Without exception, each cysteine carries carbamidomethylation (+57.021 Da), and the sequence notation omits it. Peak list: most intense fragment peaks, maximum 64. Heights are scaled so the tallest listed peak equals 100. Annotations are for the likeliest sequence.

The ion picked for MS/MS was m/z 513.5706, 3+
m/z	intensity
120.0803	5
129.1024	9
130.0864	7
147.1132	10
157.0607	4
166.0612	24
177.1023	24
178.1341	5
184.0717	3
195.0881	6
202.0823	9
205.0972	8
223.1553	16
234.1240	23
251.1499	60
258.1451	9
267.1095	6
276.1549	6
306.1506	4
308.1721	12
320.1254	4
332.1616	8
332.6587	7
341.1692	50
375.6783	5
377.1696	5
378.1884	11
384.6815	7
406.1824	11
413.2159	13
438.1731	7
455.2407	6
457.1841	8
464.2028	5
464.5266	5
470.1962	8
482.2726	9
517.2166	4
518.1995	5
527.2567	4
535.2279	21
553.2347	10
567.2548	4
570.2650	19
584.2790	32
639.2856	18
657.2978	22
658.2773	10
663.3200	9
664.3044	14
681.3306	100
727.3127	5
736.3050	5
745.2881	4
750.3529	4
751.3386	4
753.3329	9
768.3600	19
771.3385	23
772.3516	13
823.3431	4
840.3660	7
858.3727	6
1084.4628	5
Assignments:
mz,ion
120.0803,immonium F
129.1024,y1-H2O
130.0864,y1-NH3
147.1132,y1
177.1023,internal-GF-CO
184.0717,internal-SN-H2O
195.0881,internal-HG
202.0823,internal-SN
205.0972,internal-GF
223.1553,a2
251.1499,b2
258.1451,y2-H2O
267.1095,internal-HE
276.1549,y2
308.1721,b3
320.1254,internal-GFD
332.1616,y6-H2O++
332.6587,y6-NH3++
341.1692,y6++
375.6783,y7-H2O++
377.1696,b7-H2O++
384.6815,y7++
406.1824,internal-PGNH
413.2159,y3
438.1731,internal-GNHE
455.2407,b4
457.1841,internal-HGFD
527.2567,y4
535.2279,internal-PGNHE
567.2548,y5-NH3
570.2650,b5
584.2790,y5
639.2856,b6-H2O
657.2978,b6
663.3200,y6-H2O
664.3044,y6-NH3
681.3306,y6
750.3529,y7-H2O
751.3386,y7-NH3
753.3329,b7-H2O
768.3600,y7
771.3385,b7
840.3660,b8-H2O
858.3727,b8
1084.4628,y10
Likeliest peptide: LHGFDSNSPGNHEK (near certain, 99%)
Explained intensity: 80%
Source protein: UPF0227 protein YcfP (ycfP, P0A8E3)
Location: 5-18
Precursor neutral mass: 1537.690 Da
Cleavage: one end was not made by the enzyme
Residues whose order the peaks leave open: L1-H2

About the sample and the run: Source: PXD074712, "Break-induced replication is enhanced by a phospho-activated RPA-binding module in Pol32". Species listed for the study: Escherichia coli and Saccharomyces cerevisiae. Experimental condition: material: recombinant Trx-Pol32 RBM (aa 248-264) fusion protein expressed in E. coli; treatment: in vitro kinase reaction with TAP-tagged Cdc5. Digest: trypsin. Measured on Orbitrap Exploris 480 (HCD).